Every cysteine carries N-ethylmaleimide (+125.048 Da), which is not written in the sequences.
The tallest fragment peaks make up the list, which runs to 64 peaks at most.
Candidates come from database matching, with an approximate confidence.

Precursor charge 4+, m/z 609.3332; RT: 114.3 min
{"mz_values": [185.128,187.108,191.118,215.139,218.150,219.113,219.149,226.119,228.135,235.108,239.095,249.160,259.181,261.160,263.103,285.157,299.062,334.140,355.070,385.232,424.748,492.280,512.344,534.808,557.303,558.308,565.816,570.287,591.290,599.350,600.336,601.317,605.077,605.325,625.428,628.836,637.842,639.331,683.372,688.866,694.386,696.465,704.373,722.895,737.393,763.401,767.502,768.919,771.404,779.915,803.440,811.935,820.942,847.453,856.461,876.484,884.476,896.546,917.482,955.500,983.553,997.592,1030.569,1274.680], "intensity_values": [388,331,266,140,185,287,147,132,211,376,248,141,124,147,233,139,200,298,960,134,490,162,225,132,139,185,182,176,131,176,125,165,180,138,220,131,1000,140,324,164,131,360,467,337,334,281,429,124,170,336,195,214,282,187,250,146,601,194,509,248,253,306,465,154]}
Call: DKKVEYINGLGSFVDSHTLLAK
Est. probability: 99%
Calculated monoisotopic mass: 2433.2904 Da; Share of listed intensity explained: 28%; Bond coverage: 10 of 21; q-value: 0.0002; From protein: Thioredoxin reductase 1, mitochondrial (Trxr1, P91938); Precursor neutral mass: 2433.304 Da; Order not fixed by the main ion series: D1-E5, G11-S12, V14-D15, S16-L20, A21-K22
Assignments:
637.842: y12++
722.895: y14++
779.915: y15++
763.401: b6
983.553: y9
228.135: internal GLG
218.150: y2
565.816: y10++
605.077: parent-NH3++++
771.404: y15-NH3++
492.280: y9++
1274.680: y12
876.484: b7
557.303: y10-NH3++
285.157: internal ING
605.325: parent-NH3++++ M+1
385.232: y7++
226.119: b2-H2O
694.386: y13++
628.836: y12-H2O++
600.336: b5

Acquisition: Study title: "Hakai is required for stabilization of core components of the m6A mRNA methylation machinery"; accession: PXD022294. Source organism: Drosophila melanogaster. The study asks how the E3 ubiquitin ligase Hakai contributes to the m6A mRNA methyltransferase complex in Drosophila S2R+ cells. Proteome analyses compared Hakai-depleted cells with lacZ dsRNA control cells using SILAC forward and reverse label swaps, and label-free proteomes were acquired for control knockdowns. Recorded for this sample: strain: S2R+; material: cells; silac mix: Hakai knockdown (heavy) vs lacZ control knockdown (light), forward. The protease here was trypsin. Tandem mass spectra were obtained on Q Exactive Plus by means of HCD fragmentation.